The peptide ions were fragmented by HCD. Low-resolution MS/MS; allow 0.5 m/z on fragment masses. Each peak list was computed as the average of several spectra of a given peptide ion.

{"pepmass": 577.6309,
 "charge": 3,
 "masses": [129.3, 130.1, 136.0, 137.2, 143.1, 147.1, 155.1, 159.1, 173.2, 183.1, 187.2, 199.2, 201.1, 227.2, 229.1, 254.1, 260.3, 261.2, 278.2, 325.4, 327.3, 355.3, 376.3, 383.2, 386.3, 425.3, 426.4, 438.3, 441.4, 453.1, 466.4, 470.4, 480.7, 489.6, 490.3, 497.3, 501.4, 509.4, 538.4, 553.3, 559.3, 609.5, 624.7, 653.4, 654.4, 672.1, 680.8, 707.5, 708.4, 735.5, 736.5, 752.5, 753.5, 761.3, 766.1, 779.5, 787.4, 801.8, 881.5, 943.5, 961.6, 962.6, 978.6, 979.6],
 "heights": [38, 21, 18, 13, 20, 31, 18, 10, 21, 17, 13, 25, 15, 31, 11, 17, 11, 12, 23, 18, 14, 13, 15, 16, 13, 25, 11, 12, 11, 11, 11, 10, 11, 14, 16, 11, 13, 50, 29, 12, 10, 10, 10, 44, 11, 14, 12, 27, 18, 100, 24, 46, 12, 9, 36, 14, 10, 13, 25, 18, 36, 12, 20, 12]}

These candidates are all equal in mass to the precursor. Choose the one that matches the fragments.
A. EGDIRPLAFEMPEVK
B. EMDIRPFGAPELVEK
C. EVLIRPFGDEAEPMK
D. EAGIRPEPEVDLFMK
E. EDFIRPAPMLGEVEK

D
Matched b and y ions stand at 4 for A, 7 for B, 6 for C, 18 for D and 2 for E.

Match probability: 99%
Peak annotations: 735.5 = b7-H2O or y6-NH3, 509.4 = b5-H2O, 752.5 = y6, 653.4 = y5, 766.1 = y13^2, 961.6 = b9-H2O or y8-NH3, 147.1 = y1, 538.4 = y4, 425.3 = y3, 881.5 = y7, 278.2 = y2, 173.2 = a2, 978.6 = y8, 201.1 = b2, 801.8 = y14^2, 680.8 = y11^2, 261.2 = y2-NH3, 654.4 = y5 iso1, 441.4 = y7^2